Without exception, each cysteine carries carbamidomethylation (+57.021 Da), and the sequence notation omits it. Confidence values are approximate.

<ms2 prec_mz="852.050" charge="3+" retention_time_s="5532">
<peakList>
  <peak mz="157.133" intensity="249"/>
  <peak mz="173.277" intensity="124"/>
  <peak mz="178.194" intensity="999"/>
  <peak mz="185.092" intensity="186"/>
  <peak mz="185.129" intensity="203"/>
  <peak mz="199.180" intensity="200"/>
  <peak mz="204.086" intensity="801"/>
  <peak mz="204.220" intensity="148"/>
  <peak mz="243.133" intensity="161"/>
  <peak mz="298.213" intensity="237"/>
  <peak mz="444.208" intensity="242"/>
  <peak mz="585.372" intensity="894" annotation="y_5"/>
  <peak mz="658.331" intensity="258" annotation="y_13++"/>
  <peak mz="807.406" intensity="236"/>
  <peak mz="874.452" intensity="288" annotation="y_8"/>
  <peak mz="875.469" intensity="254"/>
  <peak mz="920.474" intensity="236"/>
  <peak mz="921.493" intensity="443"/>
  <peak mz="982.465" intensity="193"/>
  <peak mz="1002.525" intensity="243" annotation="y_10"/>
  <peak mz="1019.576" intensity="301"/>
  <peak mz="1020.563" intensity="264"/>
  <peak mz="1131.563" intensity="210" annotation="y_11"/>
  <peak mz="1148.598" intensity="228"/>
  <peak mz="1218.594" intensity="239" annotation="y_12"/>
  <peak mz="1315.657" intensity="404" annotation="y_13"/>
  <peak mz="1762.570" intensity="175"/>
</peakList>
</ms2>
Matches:
  SSEDDAASESFLPSEGASSDPVTLR [90%]
Molecular formula: C105H164N28O46
Theoretical neutral mass: 2553.1354 Da
Matched intensity: 30%
Backbone bonds with an ion: 6 of 24
Protein: E3 ubiquitin-protein ligase AMFR (AMFR, Q9UKV5)
Taxon: Homo sapiens

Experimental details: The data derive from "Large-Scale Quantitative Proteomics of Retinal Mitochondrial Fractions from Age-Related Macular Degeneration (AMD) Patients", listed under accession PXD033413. This one is from Homo sapiens. Recorded for this sample: material: retinal pigment epithelium, organelle-enriched fraction; clinical group: early AMD (Minnesota Grading System stage 2). Proteins were proteolysed with trypsin. The spectra were recorded on Orbitrap Fusion Lumos.